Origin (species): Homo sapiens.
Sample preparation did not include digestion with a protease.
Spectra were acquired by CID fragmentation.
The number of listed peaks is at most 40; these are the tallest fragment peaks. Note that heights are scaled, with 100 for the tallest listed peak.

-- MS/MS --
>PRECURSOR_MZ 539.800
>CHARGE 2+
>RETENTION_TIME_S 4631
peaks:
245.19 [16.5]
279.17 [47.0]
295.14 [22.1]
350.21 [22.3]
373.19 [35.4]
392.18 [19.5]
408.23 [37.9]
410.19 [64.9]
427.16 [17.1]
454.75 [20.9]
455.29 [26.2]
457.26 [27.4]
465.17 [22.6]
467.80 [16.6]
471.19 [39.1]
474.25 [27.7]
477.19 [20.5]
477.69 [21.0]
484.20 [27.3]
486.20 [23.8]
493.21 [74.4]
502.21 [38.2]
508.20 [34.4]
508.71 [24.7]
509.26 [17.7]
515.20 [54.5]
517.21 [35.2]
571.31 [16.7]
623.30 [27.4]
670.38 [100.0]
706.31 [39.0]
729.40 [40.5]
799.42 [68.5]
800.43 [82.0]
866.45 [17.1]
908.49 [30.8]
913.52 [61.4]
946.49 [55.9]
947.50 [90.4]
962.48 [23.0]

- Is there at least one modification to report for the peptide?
  No.

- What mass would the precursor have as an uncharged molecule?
  Subtract 1.00728 from the m/z and multiply the result by 2: 1077.585 Da.

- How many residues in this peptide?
  The peptide has 9 residues.

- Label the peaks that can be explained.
  279.17 (y2+), 350.21 (y3+), 866.45 (y7+), 729.40 (b6+), 800.43 (b7+), 913.52 (b8+)

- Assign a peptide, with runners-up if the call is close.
  VIPQYQALF
Chance of being right: 99%
Probably co-isolated: TLNELVEYV (2+, m/z 540.28): 410.19 (y3+), 509.26 (y4+), 571.31 (b5+), 670.38 (b6+), 799.42 (b7+), 962.48 (b8+)